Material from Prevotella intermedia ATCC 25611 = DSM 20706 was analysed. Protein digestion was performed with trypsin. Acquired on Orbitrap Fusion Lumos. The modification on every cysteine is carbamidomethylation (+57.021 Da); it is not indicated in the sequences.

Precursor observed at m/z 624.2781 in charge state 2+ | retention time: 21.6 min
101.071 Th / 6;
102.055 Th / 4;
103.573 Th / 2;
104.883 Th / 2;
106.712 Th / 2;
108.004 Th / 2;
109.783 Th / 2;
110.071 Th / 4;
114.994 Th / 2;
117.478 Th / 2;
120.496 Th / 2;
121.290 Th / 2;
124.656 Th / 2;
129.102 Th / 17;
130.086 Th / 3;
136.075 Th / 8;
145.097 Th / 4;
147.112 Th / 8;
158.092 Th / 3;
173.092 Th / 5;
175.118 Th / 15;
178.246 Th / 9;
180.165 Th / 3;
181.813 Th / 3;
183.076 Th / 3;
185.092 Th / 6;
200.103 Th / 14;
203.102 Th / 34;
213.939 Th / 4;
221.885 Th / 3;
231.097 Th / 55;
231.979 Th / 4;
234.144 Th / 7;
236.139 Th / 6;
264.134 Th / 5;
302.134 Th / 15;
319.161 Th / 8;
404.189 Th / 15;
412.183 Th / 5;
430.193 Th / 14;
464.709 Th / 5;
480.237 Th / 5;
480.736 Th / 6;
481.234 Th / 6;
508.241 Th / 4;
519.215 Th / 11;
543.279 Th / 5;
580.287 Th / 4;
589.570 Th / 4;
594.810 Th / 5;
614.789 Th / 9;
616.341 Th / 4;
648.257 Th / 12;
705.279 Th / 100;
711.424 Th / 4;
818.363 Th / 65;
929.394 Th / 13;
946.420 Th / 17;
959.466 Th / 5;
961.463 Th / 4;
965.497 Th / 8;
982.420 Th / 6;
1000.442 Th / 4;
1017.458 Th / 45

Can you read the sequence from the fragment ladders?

The precursor m/z of 624.2781 at charge 2+ translates to a neutral mass of 1246.542 Da.

The y ladder begins at 19.018 (water plus a proton) and is read from the C-terminus:
y1 175.118: +156.100 = R
y3 404.189: +229.071 = perhaps D + N (order unknown)
y4 519.215: +115.026 = D
y5 648.257: +129.042 = E
y6 705.279: +57.022 = G
y7 818.363: +113.084 = L/I
y8 946.420: +128.057 = Q
y9 1017.458: +71.038 = A
Spacing between the final y ion and MH+: 230.09 = perhaps E + T, or M + V (order unknown)

Reading the b ions from the N-terminus, with a proton (1.007) as the start:
b2 231.097: +230.090 = perhaps E + T, or M + V (order unknown)
b3 302.134: +71.037 = A
b4 430.193: +128.059 = Q
b5 543.279: +113.086 = L/I

From these steps alone: [gap 230.090]AQLGED[gap 229.071]R. Any L could be I.

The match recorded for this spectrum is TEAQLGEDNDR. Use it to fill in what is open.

Gap 230.090 -> TE (230.090)
Gap 229.071 -> ND (229.070)
The whole peptide comes to 1246.543 Da, against 1246.542 measured.

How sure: confident
Fragment annotation:
101.071,imm. Q
102.055,imm. E
158.092,y1-NH3
175.118,y1
200.103,int(AQ)
203.102,a2
231.097,b2
302.134,b3
404.189,y3
412.183,b4-H2O
430.193,b4
464.709,y8-H2O 2+
519.215,y4
543.279,b5
648.257,y5
705.279,y6
818.363,y7
929.394,y8-NH3
946.420,y8
1017.458,y9